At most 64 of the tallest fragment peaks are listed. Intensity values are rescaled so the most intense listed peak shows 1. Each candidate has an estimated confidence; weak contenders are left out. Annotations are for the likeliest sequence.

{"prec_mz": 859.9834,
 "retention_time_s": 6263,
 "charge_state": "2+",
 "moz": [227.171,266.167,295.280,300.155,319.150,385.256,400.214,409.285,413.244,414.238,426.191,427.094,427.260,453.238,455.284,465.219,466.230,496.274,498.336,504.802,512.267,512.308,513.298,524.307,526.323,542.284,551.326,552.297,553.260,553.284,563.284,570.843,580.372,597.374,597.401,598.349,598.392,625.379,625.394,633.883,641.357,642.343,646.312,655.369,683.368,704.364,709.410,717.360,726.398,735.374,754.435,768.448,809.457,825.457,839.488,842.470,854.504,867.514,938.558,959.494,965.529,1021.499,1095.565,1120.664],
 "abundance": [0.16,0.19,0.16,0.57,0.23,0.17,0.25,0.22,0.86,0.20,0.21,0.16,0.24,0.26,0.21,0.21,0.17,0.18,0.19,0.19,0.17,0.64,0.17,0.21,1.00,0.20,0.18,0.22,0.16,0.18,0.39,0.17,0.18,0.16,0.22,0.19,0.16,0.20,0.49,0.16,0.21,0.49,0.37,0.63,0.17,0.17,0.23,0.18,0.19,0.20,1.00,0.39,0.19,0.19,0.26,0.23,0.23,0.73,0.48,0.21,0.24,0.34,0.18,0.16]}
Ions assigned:
453.238  y4
965.529  y9
300.155  b3 +AVE
413.244  b4 +L
526.323  b5 +L
625.394  b6 +V
754.435  b7 +E
867.514  b8 +L
938.558  b9 +A
563.284  y5-H2O
1120.664  b11-H2O
597.401  a6
455.284  internal VELL
Top hit: AVELLVELASLQTSFV, near certain
Modifications: none; Formula: C79H131N17O25; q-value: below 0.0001

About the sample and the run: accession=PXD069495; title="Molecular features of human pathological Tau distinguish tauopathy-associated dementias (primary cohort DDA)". Derived from Homo sapiens. Conditions of this sample: material: cerebral cortex; clinical group: chronic traumatic encephalopathy; extract: sarkosyl-insoluble fraction. Proteolytic enzyme: trypsin. Spectrometer: timsTOF Pro.